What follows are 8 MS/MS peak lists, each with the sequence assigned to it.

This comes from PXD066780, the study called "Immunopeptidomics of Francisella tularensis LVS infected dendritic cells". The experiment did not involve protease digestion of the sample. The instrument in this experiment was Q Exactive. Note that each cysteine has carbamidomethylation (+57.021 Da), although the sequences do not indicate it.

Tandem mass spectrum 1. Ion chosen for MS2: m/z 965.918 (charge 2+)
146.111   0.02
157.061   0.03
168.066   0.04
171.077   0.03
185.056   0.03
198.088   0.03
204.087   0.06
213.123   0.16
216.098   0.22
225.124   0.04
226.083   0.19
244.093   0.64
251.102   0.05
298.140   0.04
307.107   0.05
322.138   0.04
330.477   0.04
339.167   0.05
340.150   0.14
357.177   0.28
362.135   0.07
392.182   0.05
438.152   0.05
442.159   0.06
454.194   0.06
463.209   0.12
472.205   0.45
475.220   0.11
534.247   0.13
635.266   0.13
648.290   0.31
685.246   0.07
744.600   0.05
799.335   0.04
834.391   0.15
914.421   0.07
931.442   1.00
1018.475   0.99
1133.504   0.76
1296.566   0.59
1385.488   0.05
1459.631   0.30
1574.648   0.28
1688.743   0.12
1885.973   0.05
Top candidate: NELDYYDSPSVNARCQ
Confidence: near certain
Observed mass: 1929.821 Da
Assigned peaks:
146.111   0.02 ?
157.061   0.03 ?
168.066   0.04 ?
171.077   0.03 ?
185.056   0.03 ?
198.088   0.03 ?
204.087   0.06 ?
213.123   0.16 ?
216.098   0.22 a2
225.124   0.04 ?
226.083   0.19 b2-18
244.093   0.64 b2
251.102   0.05 ?
298.140   0.04 ?
307.107   0.05 y2
322.138   0.04 ?
330.477   0.04 ?
339.167   0.05 b3-18
340.150   0.14 b3-17
357.177   0.28 b3
362.135   0.07 ?
392.182   0.05 int LDY
438.152   0.05 ?
442.159   0.06 int DYY
454.194   0.06 b4-18
463.209   0.12 y3
472.205   0.45 b4
475.220   0.11 ?
534.247   0.13 y4
635.266   0.13 b5
648.290   0.31 y5
685.246   0.07 ?
744.600   0.05 ?
799.335   0.04 ?
834.391   0.15 y7
914.421   0.07 y8-17
931.442   1.00 y8
1018.475   0.99 y9
1133.504   0.76 y10
1296.566   0.59 y11
1385.488   0.05 ?
1459.631   0.30 y12
1574.648   0.28 y13
1688.743   0.12 ?
1885.973   0.05 ?

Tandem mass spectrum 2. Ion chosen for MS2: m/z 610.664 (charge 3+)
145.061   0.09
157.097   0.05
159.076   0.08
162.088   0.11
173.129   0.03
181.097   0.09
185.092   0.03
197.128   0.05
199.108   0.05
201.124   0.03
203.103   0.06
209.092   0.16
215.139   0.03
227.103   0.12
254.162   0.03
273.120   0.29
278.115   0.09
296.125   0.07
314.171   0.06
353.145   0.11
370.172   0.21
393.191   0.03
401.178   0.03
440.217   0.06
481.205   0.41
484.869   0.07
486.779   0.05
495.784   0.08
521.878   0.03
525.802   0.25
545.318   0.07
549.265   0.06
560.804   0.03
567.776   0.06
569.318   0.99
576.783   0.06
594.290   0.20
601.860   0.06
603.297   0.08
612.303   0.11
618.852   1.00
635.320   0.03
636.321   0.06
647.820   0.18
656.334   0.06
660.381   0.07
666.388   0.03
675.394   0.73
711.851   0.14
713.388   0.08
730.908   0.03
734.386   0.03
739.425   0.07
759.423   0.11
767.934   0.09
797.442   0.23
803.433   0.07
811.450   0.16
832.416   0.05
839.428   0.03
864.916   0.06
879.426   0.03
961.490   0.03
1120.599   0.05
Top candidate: [Gln->pyro-Glu]-QPSGQLVSPRPAGLHRF
Confidence: near certain
Observed mass: 1828.970 Da
Assigned peaks:
145.061   0.09 int SG
157.097   0.05 int PS-28
159.076   0.08 ?
162.088   0.11 ?
173.129   0.03 ?
181.097   0.09 a2
185.092   0.03 int PS
197.128   0.05 ?
199.108   0.05 ?
201.124   0.03 ?
203.103   0.06 ?
209.092   0.16 b2
215.139   0.03 ?
227.103   0.12 ?
254.162   0.03 int PR
273.120   0.29 int SGQ
278.115   0.09 b3-18
296.125   0.07 b3
314.171   0.06 ?
353.145   0.11 b4
370.172   0.21 int PSGQ
393.191   0.03 ?
401.178   0.03 ?
440.217   0.06 ?
481.205   0.41 b5
484.869   0.07 ?
486.779   0.05 ?
495.784   0.08 ?
521.878   0.03 ?
525.802   0.25 y9(2+)
545.318   0.07 ?
549.265   0.06 ?
560.804   0.03 y10-17(2+)
567.776   0.06 ?
569.318   0.99 y10(2+)
576.783   0.06 ?
594.290   0.20 b6
601.860   0.06 ?
603.297   0.08 ?
612.303   0.11 ?
618.852   1.00 y11(2+)
635.320   0.03 ?
636.321   0.06 ?
647.820   0.18 ?
656.334   0.06 ?
660.381   0.07 ?
666.388   0.03 y12-18(2+)
675.394   0.73 y12(2+)
711.851   0.14 ?
713.388   0.08 ?
730.908   0.03 y13-17(2+)
734.386   0.03 ?
739.425   0.07 y13(2+)
759.423   0.11 y14-17(2+)
767.934   0.09 y14(2+)
797.442   0.23 y7
803.433   0.07 ?
811.450   0.16 y15(2+)
832.416   0.05 ?
839.428   0.03 ?
864.916   0.06 ?
879.426   0.03 ?
961.490   0.03 ?
1120.599   0.05 y10-17

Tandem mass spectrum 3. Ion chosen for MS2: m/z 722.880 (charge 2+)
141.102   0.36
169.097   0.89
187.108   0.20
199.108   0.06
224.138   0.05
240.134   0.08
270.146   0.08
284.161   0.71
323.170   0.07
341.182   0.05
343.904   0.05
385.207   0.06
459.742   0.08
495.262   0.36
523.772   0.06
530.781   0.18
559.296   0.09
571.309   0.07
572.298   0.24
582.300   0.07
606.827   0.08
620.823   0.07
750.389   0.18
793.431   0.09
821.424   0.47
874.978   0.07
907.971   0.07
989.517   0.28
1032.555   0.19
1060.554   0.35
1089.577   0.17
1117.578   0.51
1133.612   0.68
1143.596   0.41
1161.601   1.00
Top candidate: APEQRAPAPAATPAP
Confidence: near certain
Observed mass: 1443.745 Da
Assigned peaks:
141.102   0.36 a2
169.097   0.89 b2
187.108   0.20 y2
199.108   0.06 int TP
224.138   0.05 ?
240.134   0.08 int APA
270.146   0.08 a3
284.161   0.71 y3
323.170   0.07 ?
341.182   0.05 int PAAT
343.904   0.05 ?
385.207   0.06 y4
459.742   0.08 b9(2+)
495.262   0.36 b10(2+)
523.772   0.06 ?
530.781   0.18 b11(2+)
559.296   0.09 ?
571.309   0.07 ?
572.298   0.24 b12-18(2+)
582.300   0.07 b5
606.827   0.08 ?
620.823   0.07 b13-18(2+)
750.389   0.18 b7
793.431   0.09 a8
821.424   0.47 b8
874.978   0.07 ?
907.971   0.07 ?
989.517   0.28 b10
1032.555   0.19 a11
1060.554   0.35 b11
1089.577   0.17 ?
1117.578   0.51 ?
1133.612   0.68 a12
1143.596   0.41 b12-18
1161.601   1.00 b12

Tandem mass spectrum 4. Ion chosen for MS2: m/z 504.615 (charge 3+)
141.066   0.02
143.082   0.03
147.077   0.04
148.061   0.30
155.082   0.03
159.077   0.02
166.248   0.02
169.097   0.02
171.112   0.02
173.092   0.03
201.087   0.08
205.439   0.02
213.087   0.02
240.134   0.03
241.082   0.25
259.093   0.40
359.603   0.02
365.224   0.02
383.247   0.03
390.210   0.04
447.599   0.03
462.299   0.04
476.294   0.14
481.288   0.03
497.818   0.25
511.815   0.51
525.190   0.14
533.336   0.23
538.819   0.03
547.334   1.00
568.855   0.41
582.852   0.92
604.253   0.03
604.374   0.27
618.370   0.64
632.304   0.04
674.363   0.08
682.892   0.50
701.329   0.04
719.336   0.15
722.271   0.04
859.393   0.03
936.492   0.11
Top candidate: KRRAVATPAAAAAEE
Confidence: very likely
Observed mass: 1510.823 Da
Assigned peaks:
141.066   0.02 ?
143.082   0.03 int AA
147.077   0.04 ?
148.061   0.30 y1
155.082   0.03 int AT-18
159.077   0.02 ?
166.248   0.02 ?
169.097   0.02 int PA
171.112   0.02 int AV
173.092   0.03 int AT
201.087   0.08 int AE
205.439   0.02 ?
213.087   0.02 ?
240.134   0.03 int PAA
241.082   0.25 ?
259.093   0.40 y2-18
359.603   0.02 ?
365.224   0.02 ?
383.247   0.03 b7-18(2+)
390.210   0.04 ?
447.599   0.03 ?
462.299   0.04 ?
476.294   0.14 b9(2+)
481.288   0.03 ?
497.818   0.25 ?
511.815   0.51 b10(2+)
525.190   0.14 ?
533.336   0.23 ?
538.819   0.03 b11-17(2+)
547.334   1.00 b11(2+)
568.855   0.41 ?
582.852   0.92 b12(2+)
604.253   0.03 ?
604.374   0.27 ?
618.370   0.64 b13(2+)
632.304   0.04 ?
674.363   0.08 ?
682.892   0.50 b14(2+)
701.329   0.04 ?
719.336   0.15 ?
722.271   0.04 ?
859.393   0.03 ?
936.492   0.11 ?

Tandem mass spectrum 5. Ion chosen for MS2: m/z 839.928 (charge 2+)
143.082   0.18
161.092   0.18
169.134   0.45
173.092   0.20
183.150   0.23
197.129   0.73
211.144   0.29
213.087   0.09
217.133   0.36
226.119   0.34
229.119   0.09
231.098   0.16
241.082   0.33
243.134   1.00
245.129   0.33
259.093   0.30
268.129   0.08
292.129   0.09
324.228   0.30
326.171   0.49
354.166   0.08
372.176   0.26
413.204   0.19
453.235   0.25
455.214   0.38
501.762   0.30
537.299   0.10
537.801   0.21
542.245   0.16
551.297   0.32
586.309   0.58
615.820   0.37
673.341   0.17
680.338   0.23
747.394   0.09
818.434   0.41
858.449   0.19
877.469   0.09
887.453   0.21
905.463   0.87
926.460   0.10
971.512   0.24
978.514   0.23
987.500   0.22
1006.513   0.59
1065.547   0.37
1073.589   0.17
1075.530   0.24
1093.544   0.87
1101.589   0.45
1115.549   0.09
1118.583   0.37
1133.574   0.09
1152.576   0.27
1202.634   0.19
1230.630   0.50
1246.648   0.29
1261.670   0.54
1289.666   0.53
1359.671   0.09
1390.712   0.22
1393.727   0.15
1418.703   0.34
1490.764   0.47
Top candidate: STPFQFRAASPVEEL
Confidence: near certain
Observed mass: 1677.841 Da
Assigned peaks:
143.082   0.18 ?
161.092   0.18 a2
169.134   0.45 ?
173.092   0.20 ?
183.150   0.23 ?
197.129   0.73 ?
211.144   0.29 ?
213.087   0.09 ?
217.133   0.36 ?
226.119   0.34 ?
229.119   0.09 ?
231.098   0.16 ?
241.082   0.33 ?
243.134   1.00 y2-18
245.129   0.33 ?
259.093   0.30 ?
268.129   0.08 b3-18
292.129   0.09 ?
324.228   0.30 ?
326.171   0.49 int PVE
354.166   0.08 ?
372.176   0.26 y3-18
413.204   0.19 int SPVE
453.235   0.25 ?
455.214   0.38 int PVEE
501.762   0.30 ?
537.299   0.10 ?
537.801   0.21 ?
542.245   0.16 ?
551.297   0.32 ?
586.309   0.58 y5
615.820   0.37 ?
673.341   0.17 y6
680.338   0.23 ?
747.394   0.09 int PFQFRA
818.434   0.41 ?
858.449   0.19 ?
877.469   0.09 ?
887.453   0.21 ?
905.463   0.87 ?
926.460   0.10 ?
971.512   0.24 y9
978.514   0.23 a9
987.500   0.22 ?
1006.513   0.59 b9
1065.547   0.37 a10
1073.589   0.17 ?
1075.530   0.24 b10-18
1093.544   0.87 b10
1101.589   0.45 ?
1115.549   0.09 ?
1118.583   0.37 y10
1133.574   0.09 ?
1152.576   0.27 ?
1202.634   0.19 ?
1230.630   0.50 ?
1246.648   0.29 y11
1261.670   0.54 a12
1289.666   0.53 b12
1359.671   0.09 ?
1390.712   0.22 a13
1393.727   0.15 y12
1418.703   0.34 b13
1490.764   0.47 y13

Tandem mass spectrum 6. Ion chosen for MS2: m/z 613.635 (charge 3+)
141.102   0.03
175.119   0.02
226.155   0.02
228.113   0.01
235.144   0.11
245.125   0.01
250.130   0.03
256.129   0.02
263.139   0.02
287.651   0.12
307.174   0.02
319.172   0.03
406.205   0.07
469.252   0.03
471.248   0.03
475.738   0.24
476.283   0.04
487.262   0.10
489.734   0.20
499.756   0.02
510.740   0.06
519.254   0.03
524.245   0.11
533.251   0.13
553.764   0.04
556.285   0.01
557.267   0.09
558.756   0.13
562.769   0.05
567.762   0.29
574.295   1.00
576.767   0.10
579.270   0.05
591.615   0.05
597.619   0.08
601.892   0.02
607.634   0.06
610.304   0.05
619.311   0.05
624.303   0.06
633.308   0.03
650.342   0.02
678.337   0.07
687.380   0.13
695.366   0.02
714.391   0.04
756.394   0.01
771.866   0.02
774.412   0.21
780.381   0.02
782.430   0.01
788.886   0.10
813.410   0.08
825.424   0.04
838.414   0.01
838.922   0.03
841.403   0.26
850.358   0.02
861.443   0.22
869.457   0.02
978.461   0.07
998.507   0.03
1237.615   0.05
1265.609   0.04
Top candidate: YVCRVYHSSLPASGRS
Confidence: near certain
Observed mass: 1837.883 Da
Assigned peaks:
141.102   0.03 ?
175.119   0.02 ?
226.155   0.02 ?
228.113   0.01 ?
235.144   0.11 a2
245.125   0.01 ?
250.130   0.03 ?
256.129   0.02 int PAS
263.139   0.02 b2
287.651   0.12 y6(2+)
307.174   0.02 ?
319.172   0.03 y3
406.205   0.07 y4
469.252   0.03 int PASGR
471.248   0.03 ?
475.738   0.24 ?
476.283   0.04 ?
487.262   0.10 ?
489.734   0.20 b7(2+)
499.756   0.02 y10(2+)
510.740   0.06 ?
519.254   0.03 ?
524.245   0.11 b8-18(2+)
533.251   0.13 b8(2+)
553.764   0.04 ?
556.285   0.01 y6-18
557.267   0.09 y6-17
558.756   0.13 ?
562.769   0.05 ?
567.762   0.29 b9-18(2+)
574.295   1.00 y6
576.767   0.10 b9(2+)
579.270   0.05 b4
591.615   0.05 ?
597.619   0.08 ?
601.892   0.02 ?
607.634   0.06 precursor-18(3+)
610.304   0.05 ?
619.311   0.05 ?
624.303   0.06 b10-18(2+)
633.308   0.03 b10(2+)
650.342   0.02 a5
678.337   0.07 b5
687.380   0.13 y7
695.366   0.02 ?
714.391   0.04 ?
756.394   0.01 y8-18
771.866   0.02 ?
774.412   0.21 y8
780.381   0.02 b14-18(2+)
782.430   0.01 ?
788.886   0.10 y14(2+)
813.410   0.08 a6
825.424   0.04 ?
838.414   0.01 y15(2+)
838.922   0.03 ?
841.403   0.26 b6
850.358   0.02 ?
861.443   0.22 y9
869.457   0.02 ?
978.461   0.07 b7
998.507   0.03 y10
1237.615   0.05 a10
1265.609   0.04 b10

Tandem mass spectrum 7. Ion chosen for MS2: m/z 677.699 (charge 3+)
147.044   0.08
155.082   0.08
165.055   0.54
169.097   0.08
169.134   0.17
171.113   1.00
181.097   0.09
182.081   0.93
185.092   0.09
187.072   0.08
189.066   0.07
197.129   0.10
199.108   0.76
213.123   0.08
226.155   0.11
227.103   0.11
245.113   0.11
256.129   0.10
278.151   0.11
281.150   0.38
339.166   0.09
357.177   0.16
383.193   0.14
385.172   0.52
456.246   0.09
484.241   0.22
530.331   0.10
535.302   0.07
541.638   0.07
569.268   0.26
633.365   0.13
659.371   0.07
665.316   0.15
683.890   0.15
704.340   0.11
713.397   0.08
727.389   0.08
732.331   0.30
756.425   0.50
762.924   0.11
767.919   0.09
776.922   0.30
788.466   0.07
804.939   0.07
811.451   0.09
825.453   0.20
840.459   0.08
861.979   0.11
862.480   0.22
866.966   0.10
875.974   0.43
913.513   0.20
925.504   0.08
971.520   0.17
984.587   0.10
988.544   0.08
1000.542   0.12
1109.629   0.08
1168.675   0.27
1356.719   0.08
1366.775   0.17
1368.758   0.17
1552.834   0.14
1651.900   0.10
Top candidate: TPPSPKVTYKAPVPTGEVY
Confidence: very likely
Observed mass: 2030.075 Da
Assigned peaks:
147.044   0.08 ?
155.082   0.08 ?
165.055   0.54 ?
169.097   0.08 int AP
169.134   0.17 int PV-28
171.113   1.00 a2
181.097   0.09 b2-18
182.081   0.93 y1
185.092   0.09 int PS
187.072   0.08 int GE
189.066   0.07 ?
197.129   0.10 int PV
199.108   0.76 b2
213.123   0.08 ?
226.155   0.11 int PK
227.103   0.11 ?
245.113   0.11 ?
256.129   0.10 int PTG
278.151   0.11 b3-18
281.150   0.38 y2
339.166   0.09 ?
357.177   0.16 ?
383.193   0.14 b4
385.172   0.52 int PTGE
456.246   0.09 ?
484.241   0.22 int PTGEV
530.331   0.10 ?
535.302   0.07 ?
541.638   0.07 ?
569.268   0.26 ?
633.365   0.13 ?
659.371   0.07 ?
665.316   0.15 y6
683.890   0.15 b13(2+)
704.340   0.11 ?
713.397   0.08 ?
727.389   0.08 ?
732.331   0.30 ?
756.425   0.50 ?
762.924   0.11 ?
767.919   0.09 y14-17(2+)
776.922   0.30 ?
788.466   0.07 ?
804.939   0.07 ?
811.451   0.09 b16(2+)
825.453   0.20 ?
840.459   0.08 ?
861.979   0.11 ?
862.480   0.22 ?
866.966   0.10 b17-18(2+)
875.974   0.43 b17(2+)
913.513   0.20 ?
925.504   0.08 b18(2+)
971.520   0.17 b9
984.587   0.10 ?
988.544   0.08 ?
1000.542   0.12 ?
1109.629   0.08 ?
1168.675   0.27 ?
1356.719   0.08 ?
1366.775   0.17 b13
1368.758   0.17 ?
1552.834   0.14 ?
1651.900   0.10 ?

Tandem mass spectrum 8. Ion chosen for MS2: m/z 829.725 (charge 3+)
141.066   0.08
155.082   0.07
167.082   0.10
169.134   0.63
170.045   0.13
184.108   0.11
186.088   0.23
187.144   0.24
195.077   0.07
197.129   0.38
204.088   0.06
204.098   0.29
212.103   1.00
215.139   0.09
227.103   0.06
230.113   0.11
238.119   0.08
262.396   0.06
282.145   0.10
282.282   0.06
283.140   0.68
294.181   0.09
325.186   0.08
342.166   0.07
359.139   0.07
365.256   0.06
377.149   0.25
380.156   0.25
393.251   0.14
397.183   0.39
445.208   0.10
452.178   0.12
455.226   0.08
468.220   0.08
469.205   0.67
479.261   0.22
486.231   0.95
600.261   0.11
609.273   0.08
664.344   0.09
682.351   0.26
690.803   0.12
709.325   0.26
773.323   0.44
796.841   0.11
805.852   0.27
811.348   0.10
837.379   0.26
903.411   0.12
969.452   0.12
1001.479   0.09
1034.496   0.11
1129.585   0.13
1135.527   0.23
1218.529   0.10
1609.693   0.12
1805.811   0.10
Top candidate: GPDGKGM[Oxidation]NPPSYYTQPVPVPNANA
Confidence: very likely
Observed mass: 2486.153 Da
Assigned peaks:
141.066   0.08 ?
155.082   0.07 b2
167.082   0.10 ?
169.134   0.63 ?
170.045   0.13 ?
184.108   0.11 ?
186.088   0.23 y2-18
187.144   0.24 ?
195.077   0.07 ?
197.129   0.38 ?
204.088   0.06 ?
204.098   0.29 y2
212.103   1.00 ?
215.139   0.09 ?
227.103   0.06 ?
230.113   0.11 ?
238.119   0.08 ?
262.396   0.06 ?
282.145   0.10 int PPS
282.282   0.06 ?
283.140   0.68 int PNA
294.181   0.09 int PVP
325.186   0.08 int QPV
342.166   0.07 ?
359.139   0.07 int M[Oxidation]NP
365.256   0.06 ?
377.149   0.25 ?
380.156   0.25 ?
393.251   0.14 int PVPV
397.183   0.39 int PNAN
445.208   0.10 int PPSY
452.178   0.12 ?
455.226   0.08 b5
468.220   0.08 ?
469.205   0.67 y5-17
479.261   0.22 int PVPNA
486.231   0.95 y5
600.261   0.11 b12-18(2+)
609.273   0.08 b12(2+)
664.344   0.09 ?
682.351   0.26 y7
690.803   0.12 b13(2+)
709.325   0.26 b8-64
773.323   0.44 b8
796.841   0.11 b15-17(2+)
805.852   0.27 ?
811.348   0.10 ?
837.379   0.26 ?
903.411   0.12 b17(2+)
969.452   0.12 ?
1001.479   0.09 b19(2+)
1034.496   0.11 ?
1129.585   0.13 ?
1135.527   0.23 ?
1218.529   0.10 ?
1609.693   0.12 b15
1805.811   0.10 b17